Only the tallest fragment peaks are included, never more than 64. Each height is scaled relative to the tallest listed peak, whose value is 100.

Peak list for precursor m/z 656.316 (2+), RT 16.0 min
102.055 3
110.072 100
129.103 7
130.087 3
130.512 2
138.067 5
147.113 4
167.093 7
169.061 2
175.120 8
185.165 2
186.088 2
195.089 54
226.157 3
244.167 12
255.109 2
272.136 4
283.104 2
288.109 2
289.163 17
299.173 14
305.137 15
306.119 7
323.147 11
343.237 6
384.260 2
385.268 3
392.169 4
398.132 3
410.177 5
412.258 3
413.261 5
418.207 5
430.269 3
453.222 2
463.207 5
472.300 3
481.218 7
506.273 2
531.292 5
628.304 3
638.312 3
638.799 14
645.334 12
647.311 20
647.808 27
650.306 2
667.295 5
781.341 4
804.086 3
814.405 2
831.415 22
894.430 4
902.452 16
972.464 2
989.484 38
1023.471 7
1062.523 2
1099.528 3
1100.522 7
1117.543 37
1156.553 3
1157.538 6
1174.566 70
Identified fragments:
Imm-H	110.072
y10	1174.566
b2	195.089
y8	989.484
y9	1117.543
precursor-NH3 2+	647.808
y6	831.415
precursor-H2O 2+	647.311
y2	289.163
y7	902.452
b3-H2O	305.137
y5	645.334
b3	323.147
y1	175.120
a2	167.093
b3-NH3	306.119
b9	1023.471
b5	481.218
y9-NH3	1100.522
y10-NH3	1157.538
y4	531.292
b6	667.295
b5-H2O	463.207
b4	410.177
y3	418.207
b7	781.341
b4-H2O	392.169
y2-NH3	272.136
b8	894.430
y5-NH3	628.304
Imm-E	102.055
y9-H2O	1099.528
y10-H2O	1156.553
y8-NH3	972.464
GQ internal	186.088
a5	453.222
Matches:
1. HGQSAWNLENR	secure, 99%
Modifications: none | Molecular formula: C55H82N20O18 | Calculated mass: 1310.6116 Da | Explained intensity: 82% | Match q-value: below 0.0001 | Source protein: 2,3-bisphosphoglycerate-dependent phosphoglycerate mutase (gpmA, Q727C0) | Position in protein: 9-19 | Observed mass: 1310.617 Da | Residues whose order the peaks leave open: none

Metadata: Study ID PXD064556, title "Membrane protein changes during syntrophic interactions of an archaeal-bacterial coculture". The study covers Nitratidesulfovibrio vulgaris str. Hildenborough and Methanococcus maripaludis S2. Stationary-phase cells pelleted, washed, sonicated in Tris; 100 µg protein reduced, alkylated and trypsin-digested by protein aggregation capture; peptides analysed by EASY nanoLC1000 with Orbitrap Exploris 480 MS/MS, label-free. Experimental condition: material: whole cells; medium: CCMA medium, anaerobic, 37 °C; time: stationary phase. Protein cleavage by trypsin. Note that the data were acquired on Orbitrap Exploris 480 with HCD fragmentation.